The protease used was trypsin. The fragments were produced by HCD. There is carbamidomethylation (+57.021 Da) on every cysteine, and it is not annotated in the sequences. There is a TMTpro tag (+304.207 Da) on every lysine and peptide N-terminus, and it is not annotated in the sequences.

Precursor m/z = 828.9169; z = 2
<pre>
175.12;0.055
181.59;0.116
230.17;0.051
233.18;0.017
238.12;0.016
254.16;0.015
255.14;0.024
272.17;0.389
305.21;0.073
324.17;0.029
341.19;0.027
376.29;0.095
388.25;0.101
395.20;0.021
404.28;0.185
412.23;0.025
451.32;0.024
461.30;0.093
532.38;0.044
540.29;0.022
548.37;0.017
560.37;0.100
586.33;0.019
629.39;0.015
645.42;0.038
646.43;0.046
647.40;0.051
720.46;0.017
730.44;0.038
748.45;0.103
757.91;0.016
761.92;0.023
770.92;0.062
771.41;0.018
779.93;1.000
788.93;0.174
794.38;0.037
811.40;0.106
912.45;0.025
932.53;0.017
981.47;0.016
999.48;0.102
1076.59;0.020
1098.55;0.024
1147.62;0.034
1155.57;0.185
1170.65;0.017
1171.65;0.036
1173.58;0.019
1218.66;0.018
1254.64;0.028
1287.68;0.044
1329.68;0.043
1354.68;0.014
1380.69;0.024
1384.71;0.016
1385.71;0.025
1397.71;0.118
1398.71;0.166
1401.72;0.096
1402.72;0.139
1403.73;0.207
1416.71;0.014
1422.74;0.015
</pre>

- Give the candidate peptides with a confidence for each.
  * VGVSTPSSGAAS(ph)PR (99%)

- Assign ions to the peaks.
  779.93 [parent-H3PO4++], 272.17 [y2], 1155.57 [y13-H3PO4], 404.28 [b1], 811.40 [y9-H3PO4], 748.45 [b5], 999.48 [y11-H3PO4], 560.37 [b3], 376.29 [a1], 461.30 [b2], 305.21 [tag ion], 175.12 [y1], 647.40 [b4], 532.38 [a3], 1287.68 [b12-H3PO4], 730.44 [b5-H2O], 1147.62 [b10], 341.19 [y3-H3PO4], 412.23 [y4-H3PO4], 912.45 [y10-H3PO4], 255.14 [y2-NH3], 1098.55 [y12-H3PO4], 540.29 [y6-H3PO4], 1076.59 [b9], 1218.66 [b11], 720.46 [a5], 932.53 [b7], 254.16 [y2-H2O], 629.39 [b4-H2O]

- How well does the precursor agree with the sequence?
  A theoretical m/z of 828.9175 puts the error at -0.7 ppm.

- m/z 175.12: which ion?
  m/z 175.12 is assigned as y1, that is, the last residue (R), charge 1+.